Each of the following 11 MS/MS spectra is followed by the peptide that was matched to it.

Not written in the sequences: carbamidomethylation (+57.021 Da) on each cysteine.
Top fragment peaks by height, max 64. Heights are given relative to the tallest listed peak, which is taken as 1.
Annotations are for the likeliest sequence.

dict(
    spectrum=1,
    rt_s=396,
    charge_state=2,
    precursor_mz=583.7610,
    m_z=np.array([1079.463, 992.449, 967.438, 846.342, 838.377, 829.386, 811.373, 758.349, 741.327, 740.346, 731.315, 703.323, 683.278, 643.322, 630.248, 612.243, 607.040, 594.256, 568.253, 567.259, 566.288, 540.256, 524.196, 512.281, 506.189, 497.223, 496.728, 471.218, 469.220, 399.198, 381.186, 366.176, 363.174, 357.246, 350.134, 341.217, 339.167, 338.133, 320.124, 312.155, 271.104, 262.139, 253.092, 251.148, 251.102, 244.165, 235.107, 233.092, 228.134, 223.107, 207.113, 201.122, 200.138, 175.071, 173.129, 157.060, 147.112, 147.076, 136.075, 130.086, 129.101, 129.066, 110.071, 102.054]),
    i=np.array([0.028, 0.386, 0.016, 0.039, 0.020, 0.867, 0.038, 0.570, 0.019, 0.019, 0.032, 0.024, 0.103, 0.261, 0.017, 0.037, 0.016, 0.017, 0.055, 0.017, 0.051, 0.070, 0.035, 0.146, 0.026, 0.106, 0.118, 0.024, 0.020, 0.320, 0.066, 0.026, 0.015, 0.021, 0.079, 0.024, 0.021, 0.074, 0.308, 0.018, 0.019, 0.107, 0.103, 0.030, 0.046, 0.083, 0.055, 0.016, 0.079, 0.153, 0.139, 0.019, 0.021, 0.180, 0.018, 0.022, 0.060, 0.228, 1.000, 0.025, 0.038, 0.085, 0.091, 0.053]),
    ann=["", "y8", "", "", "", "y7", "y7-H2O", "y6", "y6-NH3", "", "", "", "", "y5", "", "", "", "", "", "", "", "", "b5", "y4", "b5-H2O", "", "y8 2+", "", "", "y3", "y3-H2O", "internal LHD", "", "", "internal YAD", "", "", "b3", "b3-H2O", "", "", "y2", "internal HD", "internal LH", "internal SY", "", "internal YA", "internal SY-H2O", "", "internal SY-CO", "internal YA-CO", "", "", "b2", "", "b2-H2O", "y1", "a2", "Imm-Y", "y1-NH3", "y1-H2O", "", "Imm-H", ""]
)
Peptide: SSYADMLHDK
Reliability: confident, 99%
Alternatives: none found

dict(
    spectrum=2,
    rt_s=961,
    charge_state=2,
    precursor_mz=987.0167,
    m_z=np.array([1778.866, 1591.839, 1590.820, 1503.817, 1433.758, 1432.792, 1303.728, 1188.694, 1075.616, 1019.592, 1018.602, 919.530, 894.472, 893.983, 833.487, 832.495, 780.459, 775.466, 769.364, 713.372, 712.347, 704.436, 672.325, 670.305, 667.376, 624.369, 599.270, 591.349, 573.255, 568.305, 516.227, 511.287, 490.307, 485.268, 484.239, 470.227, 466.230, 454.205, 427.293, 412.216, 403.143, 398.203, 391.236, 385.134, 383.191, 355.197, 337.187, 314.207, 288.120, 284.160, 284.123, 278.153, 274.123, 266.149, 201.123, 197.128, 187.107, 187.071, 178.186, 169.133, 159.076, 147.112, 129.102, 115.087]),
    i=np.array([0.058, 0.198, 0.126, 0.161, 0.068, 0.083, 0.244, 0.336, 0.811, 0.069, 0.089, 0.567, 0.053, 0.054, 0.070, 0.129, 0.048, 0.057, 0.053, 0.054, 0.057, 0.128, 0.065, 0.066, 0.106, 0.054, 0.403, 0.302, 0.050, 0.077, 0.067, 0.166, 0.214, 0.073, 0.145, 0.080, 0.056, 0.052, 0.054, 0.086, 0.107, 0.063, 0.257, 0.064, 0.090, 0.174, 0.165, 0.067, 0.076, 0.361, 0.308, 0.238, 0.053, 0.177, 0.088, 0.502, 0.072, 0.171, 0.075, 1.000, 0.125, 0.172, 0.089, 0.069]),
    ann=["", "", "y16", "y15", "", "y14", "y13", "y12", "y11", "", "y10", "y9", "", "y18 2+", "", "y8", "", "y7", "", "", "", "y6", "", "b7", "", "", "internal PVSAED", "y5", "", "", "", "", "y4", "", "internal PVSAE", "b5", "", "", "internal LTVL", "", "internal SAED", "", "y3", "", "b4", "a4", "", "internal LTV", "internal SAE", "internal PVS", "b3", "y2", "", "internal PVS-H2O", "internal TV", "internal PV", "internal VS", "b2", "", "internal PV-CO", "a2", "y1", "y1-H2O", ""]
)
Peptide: GEPVSAEDLGVSGALTVLMK
Reliability: confident, 99%
Alternatives: none found

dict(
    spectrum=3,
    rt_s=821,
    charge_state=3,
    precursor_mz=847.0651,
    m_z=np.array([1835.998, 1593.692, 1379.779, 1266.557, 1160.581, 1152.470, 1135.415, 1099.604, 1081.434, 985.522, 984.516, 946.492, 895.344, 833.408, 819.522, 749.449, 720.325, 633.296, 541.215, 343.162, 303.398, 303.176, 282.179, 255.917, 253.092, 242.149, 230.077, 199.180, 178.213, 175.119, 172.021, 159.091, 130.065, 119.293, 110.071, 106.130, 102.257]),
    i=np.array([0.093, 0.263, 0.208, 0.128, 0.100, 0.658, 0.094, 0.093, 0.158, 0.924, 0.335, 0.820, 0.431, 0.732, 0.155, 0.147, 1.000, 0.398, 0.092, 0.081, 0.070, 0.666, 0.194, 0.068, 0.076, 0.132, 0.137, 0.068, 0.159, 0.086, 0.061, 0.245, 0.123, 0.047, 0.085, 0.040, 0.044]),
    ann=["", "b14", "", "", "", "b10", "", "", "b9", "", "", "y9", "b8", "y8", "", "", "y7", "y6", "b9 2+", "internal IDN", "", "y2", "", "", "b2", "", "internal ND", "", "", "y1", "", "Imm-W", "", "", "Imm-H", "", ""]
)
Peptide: HDGLDQNDWAIDNVLISGSADQR
Reliability: probable, 90%
Alternatives: none found

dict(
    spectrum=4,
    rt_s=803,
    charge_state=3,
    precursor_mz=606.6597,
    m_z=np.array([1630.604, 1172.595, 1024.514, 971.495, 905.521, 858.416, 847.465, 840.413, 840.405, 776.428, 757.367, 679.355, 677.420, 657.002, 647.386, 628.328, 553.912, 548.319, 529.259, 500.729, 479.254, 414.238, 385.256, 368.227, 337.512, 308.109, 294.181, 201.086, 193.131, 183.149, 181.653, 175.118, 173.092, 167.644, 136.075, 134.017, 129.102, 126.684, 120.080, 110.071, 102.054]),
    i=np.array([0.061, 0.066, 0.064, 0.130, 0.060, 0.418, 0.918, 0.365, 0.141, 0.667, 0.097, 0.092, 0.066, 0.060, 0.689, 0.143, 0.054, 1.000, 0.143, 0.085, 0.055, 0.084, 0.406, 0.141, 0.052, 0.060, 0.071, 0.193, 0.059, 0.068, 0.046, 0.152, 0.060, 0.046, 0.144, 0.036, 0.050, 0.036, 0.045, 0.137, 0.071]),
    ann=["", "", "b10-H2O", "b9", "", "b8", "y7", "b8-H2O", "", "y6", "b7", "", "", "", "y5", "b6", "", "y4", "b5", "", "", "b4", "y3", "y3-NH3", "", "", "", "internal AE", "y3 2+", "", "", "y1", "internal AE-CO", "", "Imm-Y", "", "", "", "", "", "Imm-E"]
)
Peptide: DKGIDVETIAEVYPIR
Reliability: confident, 99%
Alternatives: none found

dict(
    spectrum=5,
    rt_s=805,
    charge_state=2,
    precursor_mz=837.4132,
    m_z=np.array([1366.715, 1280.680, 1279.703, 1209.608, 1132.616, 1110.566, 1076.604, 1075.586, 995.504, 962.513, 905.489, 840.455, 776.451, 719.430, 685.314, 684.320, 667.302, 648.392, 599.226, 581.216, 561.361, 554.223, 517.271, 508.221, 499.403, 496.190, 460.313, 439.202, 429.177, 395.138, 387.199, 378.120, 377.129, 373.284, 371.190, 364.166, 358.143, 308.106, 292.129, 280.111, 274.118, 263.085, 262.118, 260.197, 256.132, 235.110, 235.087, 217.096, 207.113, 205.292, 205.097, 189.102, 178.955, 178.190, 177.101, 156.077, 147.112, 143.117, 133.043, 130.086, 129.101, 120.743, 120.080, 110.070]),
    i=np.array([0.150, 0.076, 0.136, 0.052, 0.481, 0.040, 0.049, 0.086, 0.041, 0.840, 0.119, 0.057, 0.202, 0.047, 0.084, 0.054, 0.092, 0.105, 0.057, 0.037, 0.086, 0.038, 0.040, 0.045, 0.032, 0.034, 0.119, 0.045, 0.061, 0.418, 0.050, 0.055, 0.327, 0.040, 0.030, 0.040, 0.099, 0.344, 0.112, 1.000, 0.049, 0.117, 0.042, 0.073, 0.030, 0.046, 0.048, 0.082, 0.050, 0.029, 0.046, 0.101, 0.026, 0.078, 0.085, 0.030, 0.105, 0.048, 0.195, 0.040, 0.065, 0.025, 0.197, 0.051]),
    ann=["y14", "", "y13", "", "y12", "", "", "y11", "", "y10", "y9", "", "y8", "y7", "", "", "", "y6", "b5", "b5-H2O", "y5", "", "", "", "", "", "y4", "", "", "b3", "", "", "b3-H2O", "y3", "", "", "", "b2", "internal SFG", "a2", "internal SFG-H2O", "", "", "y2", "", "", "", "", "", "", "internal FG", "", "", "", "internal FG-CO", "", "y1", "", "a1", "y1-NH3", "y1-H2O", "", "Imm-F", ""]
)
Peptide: CFSFGIGEGASTSLIK
Reliability: confident, 99%
Alternatives: none found

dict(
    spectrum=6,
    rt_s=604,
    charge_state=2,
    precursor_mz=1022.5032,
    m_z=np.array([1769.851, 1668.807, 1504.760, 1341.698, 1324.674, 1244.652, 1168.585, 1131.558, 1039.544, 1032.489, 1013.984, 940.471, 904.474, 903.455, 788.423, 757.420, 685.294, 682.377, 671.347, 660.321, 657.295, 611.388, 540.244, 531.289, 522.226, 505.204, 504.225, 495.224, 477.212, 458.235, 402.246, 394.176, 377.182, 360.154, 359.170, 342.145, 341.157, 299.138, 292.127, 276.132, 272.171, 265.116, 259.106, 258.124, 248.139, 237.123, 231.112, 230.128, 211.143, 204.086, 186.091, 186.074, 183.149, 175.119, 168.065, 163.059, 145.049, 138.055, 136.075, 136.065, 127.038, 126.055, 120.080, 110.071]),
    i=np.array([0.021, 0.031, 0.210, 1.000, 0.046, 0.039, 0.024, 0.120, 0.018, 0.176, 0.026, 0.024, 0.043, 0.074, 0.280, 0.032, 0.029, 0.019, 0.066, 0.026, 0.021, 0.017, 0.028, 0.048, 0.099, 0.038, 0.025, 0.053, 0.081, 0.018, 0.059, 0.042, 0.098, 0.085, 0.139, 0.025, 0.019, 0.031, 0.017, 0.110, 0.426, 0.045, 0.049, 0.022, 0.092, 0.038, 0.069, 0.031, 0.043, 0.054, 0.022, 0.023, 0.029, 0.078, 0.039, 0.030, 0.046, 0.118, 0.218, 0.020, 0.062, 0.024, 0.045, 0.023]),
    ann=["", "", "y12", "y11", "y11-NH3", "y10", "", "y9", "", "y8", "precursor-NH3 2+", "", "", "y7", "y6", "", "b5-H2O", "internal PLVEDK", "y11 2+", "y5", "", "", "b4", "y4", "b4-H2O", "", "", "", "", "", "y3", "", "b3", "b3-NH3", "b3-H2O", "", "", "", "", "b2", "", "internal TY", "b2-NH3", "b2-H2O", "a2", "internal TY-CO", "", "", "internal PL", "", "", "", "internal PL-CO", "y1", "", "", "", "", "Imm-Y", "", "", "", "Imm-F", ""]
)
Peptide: QFTYYPLVEDKEEVQR
Reliability: confident, 99%
Alternatives: none found

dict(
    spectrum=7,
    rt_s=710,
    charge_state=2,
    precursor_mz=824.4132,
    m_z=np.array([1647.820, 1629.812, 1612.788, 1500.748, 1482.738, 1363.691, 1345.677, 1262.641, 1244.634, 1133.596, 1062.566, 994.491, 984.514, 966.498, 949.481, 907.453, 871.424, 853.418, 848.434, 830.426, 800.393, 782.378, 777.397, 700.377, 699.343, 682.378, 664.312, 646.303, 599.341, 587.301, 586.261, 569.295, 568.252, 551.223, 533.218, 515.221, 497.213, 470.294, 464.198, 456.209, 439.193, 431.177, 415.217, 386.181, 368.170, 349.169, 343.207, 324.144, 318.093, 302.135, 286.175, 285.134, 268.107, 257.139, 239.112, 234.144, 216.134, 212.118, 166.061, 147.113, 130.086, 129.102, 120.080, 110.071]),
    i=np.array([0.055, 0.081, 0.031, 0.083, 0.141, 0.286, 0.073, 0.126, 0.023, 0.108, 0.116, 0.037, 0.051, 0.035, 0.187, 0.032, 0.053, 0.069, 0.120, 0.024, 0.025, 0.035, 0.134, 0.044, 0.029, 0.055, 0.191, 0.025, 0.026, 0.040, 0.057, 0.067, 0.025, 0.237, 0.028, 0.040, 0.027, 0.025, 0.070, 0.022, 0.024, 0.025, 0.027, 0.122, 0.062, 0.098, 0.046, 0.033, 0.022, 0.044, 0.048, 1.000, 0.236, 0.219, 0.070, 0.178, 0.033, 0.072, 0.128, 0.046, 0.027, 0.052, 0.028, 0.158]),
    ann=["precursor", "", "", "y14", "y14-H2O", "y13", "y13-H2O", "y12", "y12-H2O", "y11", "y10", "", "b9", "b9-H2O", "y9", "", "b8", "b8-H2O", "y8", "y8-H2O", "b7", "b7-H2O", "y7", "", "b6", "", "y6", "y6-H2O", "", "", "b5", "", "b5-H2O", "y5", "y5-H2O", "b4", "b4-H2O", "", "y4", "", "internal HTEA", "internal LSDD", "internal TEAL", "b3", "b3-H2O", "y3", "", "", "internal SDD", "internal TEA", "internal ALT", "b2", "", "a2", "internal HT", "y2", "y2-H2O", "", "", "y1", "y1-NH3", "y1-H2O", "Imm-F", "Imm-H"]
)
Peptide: FHTEALTALLSDDSK
Reliability: confident, 99%
Alternatives: none found

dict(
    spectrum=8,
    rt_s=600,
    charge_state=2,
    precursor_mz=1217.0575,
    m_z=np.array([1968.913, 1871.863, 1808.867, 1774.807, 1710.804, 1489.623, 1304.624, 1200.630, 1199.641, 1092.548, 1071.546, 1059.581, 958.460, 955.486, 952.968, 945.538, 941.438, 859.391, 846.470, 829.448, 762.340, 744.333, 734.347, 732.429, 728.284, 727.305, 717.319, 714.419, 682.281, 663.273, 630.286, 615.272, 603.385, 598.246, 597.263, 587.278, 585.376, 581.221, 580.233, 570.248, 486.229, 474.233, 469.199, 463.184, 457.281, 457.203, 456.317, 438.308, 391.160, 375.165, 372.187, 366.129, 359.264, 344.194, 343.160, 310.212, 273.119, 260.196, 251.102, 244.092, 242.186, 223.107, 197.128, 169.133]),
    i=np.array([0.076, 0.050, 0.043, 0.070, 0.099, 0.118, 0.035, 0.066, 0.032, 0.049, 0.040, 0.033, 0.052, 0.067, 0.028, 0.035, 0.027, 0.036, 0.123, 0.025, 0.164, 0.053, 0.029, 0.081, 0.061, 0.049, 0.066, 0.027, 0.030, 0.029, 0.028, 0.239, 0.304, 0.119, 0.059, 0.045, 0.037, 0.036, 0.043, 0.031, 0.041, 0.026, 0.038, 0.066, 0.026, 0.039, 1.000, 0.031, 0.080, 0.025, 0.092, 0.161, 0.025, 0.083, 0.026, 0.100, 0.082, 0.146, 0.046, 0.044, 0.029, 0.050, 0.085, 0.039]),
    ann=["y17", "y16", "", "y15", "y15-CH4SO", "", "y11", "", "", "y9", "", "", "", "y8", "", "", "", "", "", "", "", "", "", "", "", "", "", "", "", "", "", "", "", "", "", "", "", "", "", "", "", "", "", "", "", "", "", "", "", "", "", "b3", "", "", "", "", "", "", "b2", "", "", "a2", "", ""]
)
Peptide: SYDVPPPPM(ox)EPDHPFYSNISK
Reliability: probable, 90%
Alternatives: none found

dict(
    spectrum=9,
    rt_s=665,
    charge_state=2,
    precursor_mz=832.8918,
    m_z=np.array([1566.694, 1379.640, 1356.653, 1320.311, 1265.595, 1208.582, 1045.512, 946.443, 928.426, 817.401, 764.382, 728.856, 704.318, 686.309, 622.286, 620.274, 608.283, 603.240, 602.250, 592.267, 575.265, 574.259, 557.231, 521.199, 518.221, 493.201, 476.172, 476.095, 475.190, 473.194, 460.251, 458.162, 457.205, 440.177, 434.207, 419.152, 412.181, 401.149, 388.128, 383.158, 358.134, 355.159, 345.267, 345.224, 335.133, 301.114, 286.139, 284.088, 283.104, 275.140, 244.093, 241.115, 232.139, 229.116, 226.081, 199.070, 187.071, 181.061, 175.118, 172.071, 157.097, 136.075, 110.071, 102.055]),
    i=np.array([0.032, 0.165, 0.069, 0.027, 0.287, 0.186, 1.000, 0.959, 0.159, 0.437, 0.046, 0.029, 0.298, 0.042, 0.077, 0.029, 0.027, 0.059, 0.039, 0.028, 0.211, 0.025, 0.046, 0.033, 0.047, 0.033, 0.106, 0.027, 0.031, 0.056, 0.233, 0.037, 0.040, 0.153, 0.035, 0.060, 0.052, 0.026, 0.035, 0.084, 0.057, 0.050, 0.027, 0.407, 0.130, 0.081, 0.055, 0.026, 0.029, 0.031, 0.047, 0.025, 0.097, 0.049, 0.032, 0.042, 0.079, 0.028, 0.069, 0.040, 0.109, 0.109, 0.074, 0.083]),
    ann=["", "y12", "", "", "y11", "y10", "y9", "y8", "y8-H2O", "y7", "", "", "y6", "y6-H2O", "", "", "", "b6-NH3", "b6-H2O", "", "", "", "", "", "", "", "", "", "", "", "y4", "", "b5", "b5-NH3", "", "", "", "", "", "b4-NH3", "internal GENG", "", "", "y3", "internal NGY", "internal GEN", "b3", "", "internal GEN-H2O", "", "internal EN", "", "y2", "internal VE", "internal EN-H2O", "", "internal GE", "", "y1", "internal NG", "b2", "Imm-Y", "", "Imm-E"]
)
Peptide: VGENGYVEIEDDIGR
Reliability: confident, 99%
Alternatives: none found

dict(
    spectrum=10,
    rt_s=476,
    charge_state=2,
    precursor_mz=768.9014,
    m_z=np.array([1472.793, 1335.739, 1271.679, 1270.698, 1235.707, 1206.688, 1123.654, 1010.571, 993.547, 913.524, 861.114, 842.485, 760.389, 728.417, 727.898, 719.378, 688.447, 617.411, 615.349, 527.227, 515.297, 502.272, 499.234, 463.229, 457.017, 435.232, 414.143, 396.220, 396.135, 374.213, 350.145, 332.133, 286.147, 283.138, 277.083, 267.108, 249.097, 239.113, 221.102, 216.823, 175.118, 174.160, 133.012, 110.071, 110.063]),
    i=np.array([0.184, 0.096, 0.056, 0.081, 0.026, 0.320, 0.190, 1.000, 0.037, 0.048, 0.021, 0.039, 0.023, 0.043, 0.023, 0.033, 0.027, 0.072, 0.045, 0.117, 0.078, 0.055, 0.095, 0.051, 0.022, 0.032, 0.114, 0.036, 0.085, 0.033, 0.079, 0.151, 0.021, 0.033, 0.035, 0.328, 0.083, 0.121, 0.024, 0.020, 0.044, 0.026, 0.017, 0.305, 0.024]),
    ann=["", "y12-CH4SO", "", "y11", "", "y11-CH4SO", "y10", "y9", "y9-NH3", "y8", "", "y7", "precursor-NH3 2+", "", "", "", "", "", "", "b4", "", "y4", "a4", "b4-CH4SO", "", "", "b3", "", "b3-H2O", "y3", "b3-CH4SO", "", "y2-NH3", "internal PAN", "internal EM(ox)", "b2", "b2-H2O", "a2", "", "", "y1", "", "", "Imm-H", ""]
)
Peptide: HEM(ox)LPANLIQAQR
Reliability: confident, 99%
Alternatives: none found

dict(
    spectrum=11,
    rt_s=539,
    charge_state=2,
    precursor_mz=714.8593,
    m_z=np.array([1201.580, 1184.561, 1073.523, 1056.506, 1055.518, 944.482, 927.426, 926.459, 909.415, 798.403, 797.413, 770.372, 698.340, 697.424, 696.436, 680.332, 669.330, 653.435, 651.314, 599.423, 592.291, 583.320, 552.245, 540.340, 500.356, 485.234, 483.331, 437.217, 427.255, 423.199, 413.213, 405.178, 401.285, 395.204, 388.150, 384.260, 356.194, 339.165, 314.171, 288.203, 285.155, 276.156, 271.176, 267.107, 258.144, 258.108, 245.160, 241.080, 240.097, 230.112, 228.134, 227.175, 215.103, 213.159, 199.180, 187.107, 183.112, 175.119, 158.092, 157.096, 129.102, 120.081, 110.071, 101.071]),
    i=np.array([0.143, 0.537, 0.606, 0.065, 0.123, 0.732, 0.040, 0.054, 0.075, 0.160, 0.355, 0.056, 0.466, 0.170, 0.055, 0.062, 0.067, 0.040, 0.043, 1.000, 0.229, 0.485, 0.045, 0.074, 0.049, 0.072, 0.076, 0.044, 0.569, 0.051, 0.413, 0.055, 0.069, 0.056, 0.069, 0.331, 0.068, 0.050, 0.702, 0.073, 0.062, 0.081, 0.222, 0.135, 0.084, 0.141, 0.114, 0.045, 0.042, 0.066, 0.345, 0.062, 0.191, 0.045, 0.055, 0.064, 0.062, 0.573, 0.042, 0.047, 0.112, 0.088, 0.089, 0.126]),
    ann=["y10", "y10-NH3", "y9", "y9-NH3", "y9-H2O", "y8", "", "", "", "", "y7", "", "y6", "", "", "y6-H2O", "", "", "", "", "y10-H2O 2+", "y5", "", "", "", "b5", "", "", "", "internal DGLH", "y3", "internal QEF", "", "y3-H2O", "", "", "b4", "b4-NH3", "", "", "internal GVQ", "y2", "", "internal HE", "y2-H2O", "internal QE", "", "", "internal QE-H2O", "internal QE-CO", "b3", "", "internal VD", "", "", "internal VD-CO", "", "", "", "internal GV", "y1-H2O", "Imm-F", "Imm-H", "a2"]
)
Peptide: AGVQEFVDGLHEK
Reliability: confident, 99%
Alternatives: none found

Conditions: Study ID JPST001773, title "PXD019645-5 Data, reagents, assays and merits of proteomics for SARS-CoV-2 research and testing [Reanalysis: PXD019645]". Digestion of the proteins employed trypsin. Acquired on Orbitrap Fusion Lumos.